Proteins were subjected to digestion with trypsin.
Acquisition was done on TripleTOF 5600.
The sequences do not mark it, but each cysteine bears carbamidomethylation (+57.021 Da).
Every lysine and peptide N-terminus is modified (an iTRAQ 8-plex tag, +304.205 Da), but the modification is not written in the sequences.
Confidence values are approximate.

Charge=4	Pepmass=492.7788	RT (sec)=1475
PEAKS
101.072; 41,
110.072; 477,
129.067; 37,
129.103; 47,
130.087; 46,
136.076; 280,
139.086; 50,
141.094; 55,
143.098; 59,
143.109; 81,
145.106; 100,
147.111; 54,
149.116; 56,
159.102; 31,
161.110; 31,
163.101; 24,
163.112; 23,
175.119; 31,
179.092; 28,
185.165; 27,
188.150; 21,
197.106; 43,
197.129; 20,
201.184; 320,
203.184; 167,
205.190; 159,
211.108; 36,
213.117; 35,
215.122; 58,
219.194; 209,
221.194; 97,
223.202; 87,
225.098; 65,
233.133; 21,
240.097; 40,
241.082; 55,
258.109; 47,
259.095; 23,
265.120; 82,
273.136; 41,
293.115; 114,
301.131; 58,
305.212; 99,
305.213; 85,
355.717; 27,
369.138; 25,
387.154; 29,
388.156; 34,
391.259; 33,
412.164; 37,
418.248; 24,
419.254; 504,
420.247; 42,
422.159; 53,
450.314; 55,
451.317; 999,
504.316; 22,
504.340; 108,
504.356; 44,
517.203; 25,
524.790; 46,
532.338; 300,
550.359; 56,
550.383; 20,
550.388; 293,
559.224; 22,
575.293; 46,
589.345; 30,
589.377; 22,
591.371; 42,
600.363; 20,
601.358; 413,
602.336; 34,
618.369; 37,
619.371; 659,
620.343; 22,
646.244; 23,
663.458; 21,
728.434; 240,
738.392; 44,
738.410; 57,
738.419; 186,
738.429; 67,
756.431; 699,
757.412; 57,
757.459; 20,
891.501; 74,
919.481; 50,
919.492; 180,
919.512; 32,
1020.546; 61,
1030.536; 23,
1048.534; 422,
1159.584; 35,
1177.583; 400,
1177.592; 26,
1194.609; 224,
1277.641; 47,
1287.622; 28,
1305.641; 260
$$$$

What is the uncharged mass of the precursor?
From (m/z − 1.00728) × 4 we get 1967.086 Da.

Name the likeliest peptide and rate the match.
NISHYEEQLVK (confidence 0.99)

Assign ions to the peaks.
101.072 (Imm-Q), 110.072 (Imm-H), 136.076 (Imm-Y), 225.098 (internal-SH), 240.097 (internal-EQ-H2O), 258.109 (internal-EQ), 265.120 (internal-YE-CO), 273.136 (internal-HY-CO), 293.115 (internal-YE), 301.131 (internal-HY), 305.212 (cleaved tag), 391.259 (a(1)), 419.254 (b(1)), 451.317 (y(1)), 504.340 (a(2)), 517.203 (internal-SHYE), 532.338 (b(2)), 550.388 (y(2)), 591.371 (a(3)), 601.358 (b(3)-H2O), 619.371 (b(3)), 728.434 (a(4)), 738.419 (b(4)-H2O), 756.431 (b(4)), 891.501 (a(5)), 919.492 (b(5)), 1020.546 (a(6)), 1030.536 (b(6)-H2O), 1048.534 (b(6)), 1177.583 (b(7)), 1277.641 (a(8)), 1287.622 (b(8)-H2O), 1305.641 (b(8))